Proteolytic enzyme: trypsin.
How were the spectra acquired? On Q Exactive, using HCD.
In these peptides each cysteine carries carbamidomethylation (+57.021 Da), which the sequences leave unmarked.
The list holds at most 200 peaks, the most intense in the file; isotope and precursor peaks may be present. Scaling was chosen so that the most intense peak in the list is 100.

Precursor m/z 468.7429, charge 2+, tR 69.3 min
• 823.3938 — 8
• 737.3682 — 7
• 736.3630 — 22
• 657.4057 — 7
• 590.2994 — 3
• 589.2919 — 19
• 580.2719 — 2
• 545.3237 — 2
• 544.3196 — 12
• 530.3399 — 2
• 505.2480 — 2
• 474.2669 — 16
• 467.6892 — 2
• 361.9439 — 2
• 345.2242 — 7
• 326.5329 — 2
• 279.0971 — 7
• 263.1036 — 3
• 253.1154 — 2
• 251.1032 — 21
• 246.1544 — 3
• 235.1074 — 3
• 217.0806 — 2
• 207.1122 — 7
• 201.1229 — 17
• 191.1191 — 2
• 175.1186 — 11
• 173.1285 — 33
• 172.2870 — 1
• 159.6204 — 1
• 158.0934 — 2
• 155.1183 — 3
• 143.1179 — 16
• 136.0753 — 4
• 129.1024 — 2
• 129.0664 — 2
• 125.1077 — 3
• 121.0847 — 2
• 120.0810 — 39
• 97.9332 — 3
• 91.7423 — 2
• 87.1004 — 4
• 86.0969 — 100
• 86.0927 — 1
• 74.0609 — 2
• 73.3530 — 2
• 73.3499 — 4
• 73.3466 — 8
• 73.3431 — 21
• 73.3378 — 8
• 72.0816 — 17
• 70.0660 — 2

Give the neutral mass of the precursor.
The expression (m/z − 1.00728) × 2 evaluates to 935.471 Da.

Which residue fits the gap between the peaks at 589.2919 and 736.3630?
For a gap of 147.0711, the match is phenylalanine (F), with residue mass 147.0684.

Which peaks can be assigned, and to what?
- 175.1186: y1
- 246.1544: y2
- 345.2242: y3
- 474.2669: y4
- 589.2919: y5
- 736.3630: y6
- 823.3938: y7
- 201.1229: b2
- 158.0934: y1-NH3
- 173.1285: a2
- 207.1122: int SF-CO
- 235.1074: int SF
- 263.1036: int FD
- 72.0816: imm. V
- 86.0969: imm. L/I
- 120.0810: imm. F
- 87.1004: imm. L/I isotope
- 121.0847: imm. F isotope
- 590.2994: y5 isotope
- 737.3682: y6 isotope

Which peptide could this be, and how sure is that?
LSFDEVAR [near certain, 99%]

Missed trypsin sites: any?
The peptide contains none.

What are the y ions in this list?
y1, y2, y3, y4, y5, y6 and y7.

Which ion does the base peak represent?
The signal at m/z 86.0969 is annotated imm. L/I: the immonium ion of leucine or isoleucine.